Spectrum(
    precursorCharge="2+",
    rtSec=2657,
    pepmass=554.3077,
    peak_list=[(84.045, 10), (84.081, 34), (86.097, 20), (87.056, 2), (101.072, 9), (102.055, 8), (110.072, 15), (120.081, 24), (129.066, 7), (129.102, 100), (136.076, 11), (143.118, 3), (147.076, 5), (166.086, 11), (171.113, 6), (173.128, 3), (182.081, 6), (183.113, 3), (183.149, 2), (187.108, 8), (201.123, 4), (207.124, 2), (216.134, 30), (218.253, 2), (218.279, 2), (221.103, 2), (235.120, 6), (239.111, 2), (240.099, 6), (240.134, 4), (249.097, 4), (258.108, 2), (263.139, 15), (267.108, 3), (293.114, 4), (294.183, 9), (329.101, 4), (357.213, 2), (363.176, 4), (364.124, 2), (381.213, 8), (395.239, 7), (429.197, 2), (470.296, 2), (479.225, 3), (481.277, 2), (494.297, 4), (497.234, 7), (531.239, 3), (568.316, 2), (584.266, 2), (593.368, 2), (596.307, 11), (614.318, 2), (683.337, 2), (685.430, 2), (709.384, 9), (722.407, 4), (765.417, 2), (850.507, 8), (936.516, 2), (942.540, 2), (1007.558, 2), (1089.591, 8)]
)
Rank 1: EQKEVISKF, probability 0.99
Elemental formula: C50H82N12O16
Monoisotopic mass: 1106.5972 Da
Error: +3.3 ppm
Share of listed intensity explained: 40%
Bonds covered: 7 of 8
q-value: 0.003
Species: Homo sapiens
Measured neutral mass: 1106.601 Da
Peaks accounted for:
84.045 imm. E-H2O
84.081 imm. K-NH3
86.097 imm. L/I
101.072 imm. Q
102.055 a1
120.081 imm. F
166.086 y1
240.099 b2-H2O
258.108 b2
294.183 y2
357.213 int(KEV)
381.213 y3
470.296 int(KEVI)
481.277 y8-NH3++
494.297 y4
497.234 b4-H2O
593.368 y5
596.307 b5-H2O
614.318 b5
709.384 b6-H2O
722.407 y6
850.507 y7
942.540 b8

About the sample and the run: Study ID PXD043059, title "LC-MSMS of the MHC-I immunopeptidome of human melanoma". Biological source: Homo sapiens. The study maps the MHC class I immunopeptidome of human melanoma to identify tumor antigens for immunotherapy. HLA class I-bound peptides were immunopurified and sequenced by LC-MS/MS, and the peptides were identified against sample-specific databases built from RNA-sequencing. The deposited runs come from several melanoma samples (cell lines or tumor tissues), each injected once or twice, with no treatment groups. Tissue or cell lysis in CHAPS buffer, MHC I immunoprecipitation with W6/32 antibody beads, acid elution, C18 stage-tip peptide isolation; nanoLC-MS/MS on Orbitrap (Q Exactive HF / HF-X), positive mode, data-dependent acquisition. The sample: extract: MHC class I immunoprecipitated peptides. Digestion protocol: none (no protease).